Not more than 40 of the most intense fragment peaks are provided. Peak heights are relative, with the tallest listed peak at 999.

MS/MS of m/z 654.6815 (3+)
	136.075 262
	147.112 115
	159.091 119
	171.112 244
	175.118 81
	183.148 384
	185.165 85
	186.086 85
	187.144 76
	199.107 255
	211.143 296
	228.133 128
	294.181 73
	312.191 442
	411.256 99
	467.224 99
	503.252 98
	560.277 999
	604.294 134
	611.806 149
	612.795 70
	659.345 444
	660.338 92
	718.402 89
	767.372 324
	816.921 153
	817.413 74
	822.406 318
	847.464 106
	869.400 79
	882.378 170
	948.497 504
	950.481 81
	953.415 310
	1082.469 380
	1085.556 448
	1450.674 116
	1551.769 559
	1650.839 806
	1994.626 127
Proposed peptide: TPIVTLDHHTETSVAGGVK
Estimated probability: 99%
Modified residues: none
Elemental formula: C85H140N24O29
Monoisotopic mass: 1961.0218 Da
Share of listed intensity explained: 56%
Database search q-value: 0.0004
Protein match: Chromosome undetermined scaffold_48, whole genome shotgun sequence (GSPATT00016207001, Q6PRD4)
Taxon: Paramecium tetraurelia
Stretches of unproven order: T1-P2, T5-D7, T10-E11, T12-V18
Annotated peaks: {"y1+": 147.112, "a2+": 171.112, "PI-CO internal": 183.148, "AGG internal": 186.086, "b2+": 199.107, "PI internal": 211.143, "VAG internal": 228.133, "b3-H2O+": 294.181, "b3+": 312.191, "b4+": 411.256, "TLDH internal": 467.224, "y12++": 611.806, "y8+": 718.402, "y15-H2O++": 767.372, "y16-H2O++": 816.921, "y16-NH3++": 817.413, "y10+": 948.497, "y11+": 1085.556, "y15+": 1551.769, "y16+": 1650.839}

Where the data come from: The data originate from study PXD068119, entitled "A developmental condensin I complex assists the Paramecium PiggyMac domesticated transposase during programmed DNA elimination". The sample material stems from Paramecium tetraurelia. For digestion, trypsin was used. The experiment used timsTOF Pro 2 as its mass spectrometer.